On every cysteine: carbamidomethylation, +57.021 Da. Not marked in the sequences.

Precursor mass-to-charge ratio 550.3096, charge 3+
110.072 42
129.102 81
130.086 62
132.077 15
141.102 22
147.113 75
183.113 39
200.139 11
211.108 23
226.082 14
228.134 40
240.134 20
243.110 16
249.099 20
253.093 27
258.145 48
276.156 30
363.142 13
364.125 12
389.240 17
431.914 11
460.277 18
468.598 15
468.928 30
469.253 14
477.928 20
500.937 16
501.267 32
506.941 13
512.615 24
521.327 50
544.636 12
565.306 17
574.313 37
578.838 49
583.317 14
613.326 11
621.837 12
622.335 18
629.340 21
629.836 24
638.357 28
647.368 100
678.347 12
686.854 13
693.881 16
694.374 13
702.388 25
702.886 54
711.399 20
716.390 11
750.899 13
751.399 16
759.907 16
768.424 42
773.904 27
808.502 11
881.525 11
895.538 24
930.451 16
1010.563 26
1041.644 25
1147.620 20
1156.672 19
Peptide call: LNQHDSPRIKALEK (99%)
Mods: none
Chemical formula: C71H121N23O22
Monoisotopic mass: 1647.9057 Da
Error: +0.8 ppm
Matched intensity: 62%
Backbone bonds with an ion: 9 of 13
Neutral mass: 1647.907 Da
Peak labels: [(647.368, "y(11)++"), (129.102, "y(1)-H2O+"), (147.113, "y(1)+"), (130.086, "y(1)-NH3+"), (702.886, "y(12)-NH3++"), (521.327, "y(9)++"), (578.838, "y(10)++"), (258.145, "y(2)-H2O+"), (110.072, "immonium H"), (768.424, "y(13)++"), (228.134, "b(2)+"), (276.156, "y(2)+"), (638.357, "y(11)-H2O++"), (253.093, "internal-HD"), (702.388, "y(12)-H2O++"), (1041.644, "y(9)+"), (512.615, "y(13)+++"), (211.108, "b(2)-NH3+"), (711.399, "y(12)++"), (1156.672, "y(10)+"), (622.335, "b(11)-NH3++"), (460.277, "y(4)+"), (389.240, "y(3)+"), (759.907, "y(13)-NH3++"), (930.451, "b(8)-H2O+"), (243.110, "internal-NQ"), (544.636, "parent-NH3+++"), (621.837, "b(11)-H2O++"), (200.139, "a(2)+"), (431.914, "y(11)+++")]

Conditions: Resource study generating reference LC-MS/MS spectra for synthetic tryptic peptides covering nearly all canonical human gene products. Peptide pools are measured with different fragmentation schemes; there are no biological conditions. The sample: run type: standard. The spectra were recorded with HCD fragmentation. Material: synthetic peptides.